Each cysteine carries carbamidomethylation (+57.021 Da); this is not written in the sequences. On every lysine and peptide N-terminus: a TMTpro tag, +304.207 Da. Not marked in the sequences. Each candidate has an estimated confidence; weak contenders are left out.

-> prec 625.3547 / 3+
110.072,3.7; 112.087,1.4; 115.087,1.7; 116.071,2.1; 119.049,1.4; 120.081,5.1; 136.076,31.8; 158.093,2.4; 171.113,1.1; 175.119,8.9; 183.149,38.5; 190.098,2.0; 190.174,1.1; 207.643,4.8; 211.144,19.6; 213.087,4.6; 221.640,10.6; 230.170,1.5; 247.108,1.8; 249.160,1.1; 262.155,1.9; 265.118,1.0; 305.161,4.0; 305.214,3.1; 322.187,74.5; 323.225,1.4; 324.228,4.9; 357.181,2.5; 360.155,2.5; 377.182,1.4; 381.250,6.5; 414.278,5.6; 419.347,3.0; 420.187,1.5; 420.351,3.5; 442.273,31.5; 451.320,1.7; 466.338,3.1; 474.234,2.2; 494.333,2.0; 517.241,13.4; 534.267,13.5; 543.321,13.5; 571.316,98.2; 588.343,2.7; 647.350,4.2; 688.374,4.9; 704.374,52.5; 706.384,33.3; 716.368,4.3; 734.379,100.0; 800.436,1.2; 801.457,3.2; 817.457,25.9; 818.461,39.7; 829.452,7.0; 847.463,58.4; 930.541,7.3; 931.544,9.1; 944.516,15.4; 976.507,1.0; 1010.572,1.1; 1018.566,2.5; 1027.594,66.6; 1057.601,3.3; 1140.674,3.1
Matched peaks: y1 +R = 175.119, y2 +F = 322.187, y4 +PD = 534.267, y5 +L = 647.350, y6 +G = 704.374, y7 +L = 817.457, y8 +I = 930.541, y9 +P = 1027.594, y10 +L = 1140.674, b1 +H = 442.273, b1²⁺ = 221.640, b2 +E = 571.316, b3 +Y = 734.379, b4 +L = 847.463, b5 +P = 944.516, b6 +I = 1057.601, y1-NH3 = 158.093, y2-NH3 = 305.161, y3-NH3 = 420.187, y4-NH3 = 517.241, y7-NH3 = 800.436, y9-NH3 = 1010.572, b3-H2O = 716.368, b4-H2O = 829.452, a1 = 414.278, a2 = 543.321, a3 = 706.384, int. LG = 171.113, int. LP-CO = 183.149, int. LP = 211.144, int. PD = 213.087, int. LPI = 324.228, int. PDF = 360.155, int. PILG = 381.250, int. PILGL = 494.333, immonium H = 110.072, immonium R-NH3 = 112.087, immonium F = 120.081, immonium Y = 136.076, cleaved tag = 305.214
Matches: {"HEYLPILGLPDFR": "99%"}
Monoisotopic mass: 1873.0423 Da | Error: +0.0 ppm | Intensity explained: 88% | Source protein: Aspartate aminotransferase (GOT1, A0A9F2N4W2) | Location: 71-83 | Protein's organism: Python bivittatus | Measured neutral mass: 1873.042 Da

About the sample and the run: The biological material was derived from Python bivittatus. Recorded for this sample: material: heart ventricle tissue; mixed: pooled feeding timepoints (TMT multiplex). Proteolysis was carried out with trypsin. Instrument for these spectra: Q Exactive HF-X. The peak lists were processed by MaxQuant, which moves fragments of known charge to their 1+ m/z.